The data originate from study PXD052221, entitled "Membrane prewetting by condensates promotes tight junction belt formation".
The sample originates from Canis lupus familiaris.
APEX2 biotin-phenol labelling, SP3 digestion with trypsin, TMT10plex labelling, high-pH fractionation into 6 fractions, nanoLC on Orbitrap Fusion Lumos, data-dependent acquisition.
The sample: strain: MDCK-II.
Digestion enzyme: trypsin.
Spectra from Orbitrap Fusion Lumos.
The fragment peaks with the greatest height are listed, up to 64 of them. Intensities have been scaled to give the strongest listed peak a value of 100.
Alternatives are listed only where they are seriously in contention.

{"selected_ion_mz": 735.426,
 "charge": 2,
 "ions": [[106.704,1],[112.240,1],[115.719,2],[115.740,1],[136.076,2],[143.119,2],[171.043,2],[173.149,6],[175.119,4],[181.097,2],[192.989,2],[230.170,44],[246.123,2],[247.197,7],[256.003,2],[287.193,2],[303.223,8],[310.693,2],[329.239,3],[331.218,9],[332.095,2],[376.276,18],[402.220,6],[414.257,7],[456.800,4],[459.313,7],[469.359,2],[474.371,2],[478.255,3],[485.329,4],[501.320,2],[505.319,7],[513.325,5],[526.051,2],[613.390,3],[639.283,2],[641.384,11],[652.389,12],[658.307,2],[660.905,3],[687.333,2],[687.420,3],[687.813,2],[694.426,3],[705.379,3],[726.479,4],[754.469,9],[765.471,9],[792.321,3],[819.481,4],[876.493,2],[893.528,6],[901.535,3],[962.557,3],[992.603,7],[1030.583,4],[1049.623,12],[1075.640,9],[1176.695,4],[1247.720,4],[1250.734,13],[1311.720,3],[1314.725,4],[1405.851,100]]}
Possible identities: {"[TMT6plex]-TM[Oxidation]VQLFEK[TMT6plex]": "secure"}
Mods: a TMT 6/10/11-plex tag on the N-terminus, oxidation on M2 and a TMT 6/10/11-plex tag on K8; Elemental formula: C61[13C]8H114N12[15N]2O18S; Explained intensity: 41%; Precursor neutral mass: 1468.837 Da; Order taken from the database: none
What each peak is:
| m/z | ion |
|---|---|
| 376.28 | y1 |
| 505.32 | y2 |
| 652.39 | y3 |
| 765.47 | y4 |
| 893.53 | y5 |
| 992.60 | y6 |
| 331.22 | b1 |
| 478.26 | b2 |
| 705.38 | b4 |
| 876.49 | y5-NH3 |
| 1075.64 | y7-CH4SO |
| 414.26 | b2-CH4SO |
| 513.33 | b3-CH4SO |
| 641.38 | b4-CH4SO |
| 754.47 | b5-CH4SO |
| 901.54 | b6-CH4SO |
| 1030.58 | b7-CH4SO |
| 303.22 | a1 |
| 230.17 | whole tag |